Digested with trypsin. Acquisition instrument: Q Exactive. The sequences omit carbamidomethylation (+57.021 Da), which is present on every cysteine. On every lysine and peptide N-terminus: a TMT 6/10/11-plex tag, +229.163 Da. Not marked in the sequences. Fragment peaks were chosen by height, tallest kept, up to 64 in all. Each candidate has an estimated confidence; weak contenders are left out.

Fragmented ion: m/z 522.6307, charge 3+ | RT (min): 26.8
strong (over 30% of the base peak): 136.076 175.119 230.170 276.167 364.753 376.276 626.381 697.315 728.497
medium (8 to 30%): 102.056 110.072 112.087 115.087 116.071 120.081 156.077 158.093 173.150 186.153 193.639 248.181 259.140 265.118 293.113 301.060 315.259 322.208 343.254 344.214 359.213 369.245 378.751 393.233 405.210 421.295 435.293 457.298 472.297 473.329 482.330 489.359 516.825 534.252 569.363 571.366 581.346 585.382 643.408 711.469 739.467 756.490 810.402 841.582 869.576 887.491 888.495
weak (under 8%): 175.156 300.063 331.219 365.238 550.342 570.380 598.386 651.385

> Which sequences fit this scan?
1. RISGLIYEETR	confident, 99%

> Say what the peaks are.
102.056 imm(E)
112.087 imm(R-NH3)
136.076 imm(Y)
158.093 y1-NH3+
175.119 y1+
193.639 b1++
230.170 cleaved tag
259.140 y2-NH3+
265.118 internal-YE-CO
276.167 y2+
293.113 internal-YE
322.208 b4++
378.751 b5++
405.210 y3+
435.293 b6++
482.330 b2-NH3+
516.825 b7++
534.252 y4+
569.363 b3-NH3+
581.346 b8++
626.381 b4-NH3+
643.408 b4+
697.315 y5+
728.497 a5+
739.467 b5-NH3+
756.490 b5+
810.402 y6+
841.582 a6+
869.576 b6+

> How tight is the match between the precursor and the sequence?
The error is -4.7 ppm relative to the theoretical m/z of 522.6331.

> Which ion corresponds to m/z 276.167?
You are looking at y2+ at m/z 276.167, which corresponds to the last 2 residues (TR), charge 1+.